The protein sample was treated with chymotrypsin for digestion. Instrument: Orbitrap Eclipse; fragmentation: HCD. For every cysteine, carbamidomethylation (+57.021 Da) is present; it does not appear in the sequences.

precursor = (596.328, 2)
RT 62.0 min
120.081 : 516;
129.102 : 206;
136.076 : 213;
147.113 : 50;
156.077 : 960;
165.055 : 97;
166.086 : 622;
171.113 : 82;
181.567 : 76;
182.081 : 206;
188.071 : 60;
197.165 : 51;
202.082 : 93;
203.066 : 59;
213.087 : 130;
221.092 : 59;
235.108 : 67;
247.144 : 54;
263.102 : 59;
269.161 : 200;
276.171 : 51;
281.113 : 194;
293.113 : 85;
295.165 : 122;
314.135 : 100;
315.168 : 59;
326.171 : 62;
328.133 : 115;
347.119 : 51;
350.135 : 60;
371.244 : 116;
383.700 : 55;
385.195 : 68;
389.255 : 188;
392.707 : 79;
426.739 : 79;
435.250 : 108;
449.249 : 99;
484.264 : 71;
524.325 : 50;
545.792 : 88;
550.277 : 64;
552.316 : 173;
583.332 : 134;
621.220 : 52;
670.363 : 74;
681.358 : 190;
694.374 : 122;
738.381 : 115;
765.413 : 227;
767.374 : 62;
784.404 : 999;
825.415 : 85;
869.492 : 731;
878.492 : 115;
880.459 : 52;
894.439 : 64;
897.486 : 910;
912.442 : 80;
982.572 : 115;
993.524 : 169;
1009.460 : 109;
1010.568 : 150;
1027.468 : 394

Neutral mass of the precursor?
1190.641 Da, i.e. (m/z − 1.00728) × 2.

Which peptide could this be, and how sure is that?
NNRVVSNLLY
Conf.: 0.99
Next best: none close

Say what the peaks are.
182.081 is y1 +Y | 295.165 is y2 +L | 385.195 is b3 +NNR | 484.264 is b4 +V | 583.332 is b5 +V | 670.363 is b6 +S | 784.404 is b7 +N | 392.707 is b7²⁺ | 897.486 is b8 +L | 449.249 is b8²⁺ | 1010.568 is b9 +L | 767.374 is b7-NH3 | 383.700 is b7-H2O²⁺ | 880.459 is b8-NH3 | 869.492 is a8 | 315.168 is int SNL | 136.076 is imm. Y